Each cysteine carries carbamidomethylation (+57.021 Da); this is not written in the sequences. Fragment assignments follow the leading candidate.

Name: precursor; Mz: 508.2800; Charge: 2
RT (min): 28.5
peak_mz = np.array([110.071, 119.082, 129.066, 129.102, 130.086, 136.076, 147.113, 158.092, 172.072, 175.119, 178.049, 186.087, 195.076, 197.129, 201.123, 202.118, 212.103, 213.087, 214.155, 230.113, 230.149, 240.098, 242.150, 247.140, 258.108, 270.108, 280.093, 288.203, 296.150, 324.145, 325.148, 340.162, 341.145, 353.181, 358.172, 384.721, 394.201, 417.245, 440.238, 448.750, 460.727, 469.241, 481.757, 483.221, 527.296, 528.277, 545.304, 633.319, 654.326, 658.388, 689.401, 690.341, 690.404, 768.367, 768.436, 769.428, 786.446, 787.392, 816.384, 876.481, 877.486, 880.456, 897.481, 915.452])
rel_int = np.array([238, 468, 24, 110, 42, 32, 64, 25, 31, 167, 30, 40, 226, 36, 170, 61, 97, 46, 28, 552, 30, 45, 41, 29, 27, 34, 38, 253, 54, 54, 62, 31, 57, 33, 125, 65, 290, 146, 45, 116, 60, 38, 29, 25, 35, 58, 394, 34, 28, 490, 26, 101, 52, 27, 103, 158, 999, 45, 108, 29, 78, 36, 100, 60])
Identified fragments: 175.119 -> y1, 288.203 -> y2, 417.245 -> y3, 545.304 -> y4, 658.388 -> y5, 786.446 -> y6, 230.113 -> b2, 358.172 -> b3, 158.092 -> y1-NH3, 527.296 -> y4-H2O, 528.277 -> y4-NH3, 768.436 -> y6-H2O, 384.721 -> y6-H2O²⁺, 897.481 -> y7-NH3, 448.750 -> y7-H2O²⁺, 212.103 -> b2-H2O, 213.087 -> b2-NH3, 340.162 -> b3-H2O, 341.145 -> b3-NH3, 202.118 -> a2, 214.155 -> int QI-CO, 240.098 -> int QE-H2O, 242.150 -> int QI, 258.108 -> int QE
Candidate sequences:
- TQQIQELR, 99%
Monoisotopic mass: 1014.5458 Da
Cleavages seen: 6 of 7
Order not shown by the fragments: T1-Q2

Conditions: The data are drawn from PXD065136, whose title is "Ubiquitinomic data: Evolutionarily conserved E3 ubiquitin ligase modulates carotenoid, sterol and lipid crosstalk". Derived from Phaffia rhodozyma. Recorded for this sample: strain: CBS 6938; material: cells; time: 12 h culture; extract: K-ε-GG ubiquitin remnant peptide enrichment. The digestion used trypsin. Mass spectrometer: Q Exactive HF-X. Fragmentation method: HCD.